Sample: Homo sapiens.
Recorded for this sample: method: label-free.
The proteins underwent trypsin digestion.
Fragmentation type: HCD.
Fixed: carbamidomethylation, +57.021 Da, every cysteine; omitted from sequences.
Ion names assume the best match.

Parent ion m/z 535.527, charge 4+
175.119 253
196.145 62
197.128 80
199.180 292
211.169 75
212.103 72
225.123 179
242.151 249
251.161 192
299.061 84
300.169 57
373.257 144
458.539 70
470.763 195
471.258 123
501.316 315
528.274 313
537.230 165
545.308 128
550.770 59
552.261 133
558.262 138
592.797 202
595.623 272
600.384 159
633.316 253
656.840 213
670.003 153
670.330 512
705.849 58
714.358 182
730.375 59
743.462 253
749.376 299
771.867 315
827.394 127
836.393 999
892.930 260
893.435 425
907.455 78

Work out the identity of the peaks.
y1 +R (175.119) | y6²⁺ (470.763) | y7²⁺ +N[Deamidated] (528.274) | y8²⁺ +E (592.797) | y9²⁺ +K (656.840) | y10²⁺ +D (714.358) | y11²⁺ +D (771.867) | y12²⁺ +E (836.393) | y13²⁺ +L (892.930) | y13³⁺ (595.623) | y14³⁺ +L (633.316) | b2 +LQ (242.151) | y10-NH3²⁺ (705.849) | y12-H2O²⁺ (827.394) | b2-NH3 (225.123) | WI internal (300.169) | y13²⁺ 13C (893.435)

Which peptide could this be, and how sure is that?
- LQLLEDDKEN[Deamidated]RYWIFR [99%]

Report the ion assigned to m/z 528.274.
The ion at m/z 528.274 is y7²⁺, corresponding to the last 7 residues (NRYWIFR), charge 2+.